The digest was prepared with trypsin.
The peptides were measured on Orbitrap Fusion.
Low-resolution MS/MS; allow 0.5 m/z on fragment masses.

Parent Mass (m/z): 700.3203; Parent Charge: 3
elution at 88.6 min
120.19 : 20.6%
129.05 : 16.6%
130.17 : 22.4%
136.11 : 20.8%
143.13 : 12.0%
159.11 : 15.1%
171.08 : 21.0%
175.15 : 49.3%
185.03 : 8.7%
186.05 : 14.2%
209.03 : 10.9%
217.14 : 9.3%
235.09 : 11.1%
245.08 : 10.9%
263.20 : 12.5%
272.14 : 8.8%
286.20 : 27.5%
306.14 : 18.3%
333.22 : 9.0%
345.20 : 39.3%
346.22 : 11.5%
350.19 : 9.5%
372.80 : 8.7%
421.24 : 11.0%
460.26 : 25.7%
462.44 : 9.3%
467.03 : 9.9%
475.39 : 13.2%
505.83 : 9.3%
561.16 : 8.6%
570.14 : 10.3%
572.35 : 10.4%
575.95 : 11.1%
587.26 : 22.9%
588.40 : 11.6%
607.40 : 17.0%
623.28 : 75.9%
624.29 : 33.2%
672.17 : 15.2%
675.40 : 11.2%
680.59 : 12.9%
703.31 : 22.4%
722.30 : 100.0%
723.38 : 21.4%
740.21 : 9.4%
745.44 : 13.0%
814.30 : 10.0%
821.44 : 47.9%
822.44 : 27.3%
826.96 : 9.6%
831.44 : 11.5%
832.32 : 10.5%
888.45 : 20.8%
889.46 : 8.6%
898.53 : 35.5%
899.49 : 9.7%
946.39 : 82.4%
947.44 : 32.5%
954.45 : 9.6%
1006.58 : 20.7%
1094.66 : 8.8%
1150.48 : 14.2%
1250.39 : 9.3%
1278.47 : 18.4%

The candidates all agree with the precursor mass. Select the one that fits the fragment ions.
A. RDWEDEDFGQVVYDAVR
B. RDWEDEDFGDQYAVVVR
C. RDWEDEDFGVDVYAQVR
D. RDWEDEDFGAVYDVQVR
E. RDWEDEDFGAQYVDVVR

It's A: RDWEDEDFGQVVYDAVR.

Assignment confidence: 99%
Peak annotations: 120.19 immonium F; 136.11 immonium Y; 159.11 immonium W; 175.15 y1; 272.14 b2; 345.20 y3; 460.26 y4; 475.39 y8^2; 575.95 b9^2; 587.26 b4; 588.40 b4 13C; 623.28 y5; 624.29 y5 13C; 722.30 y6; 723.38 y6 13C; 814.30 b6-NH3; 821.44 y7; 822.44 y7 13C; 831.44 b6; 946.39 b7; 947.44 b7 13C; 1006.58 y9; 1150.48 b9; 1278.47 b10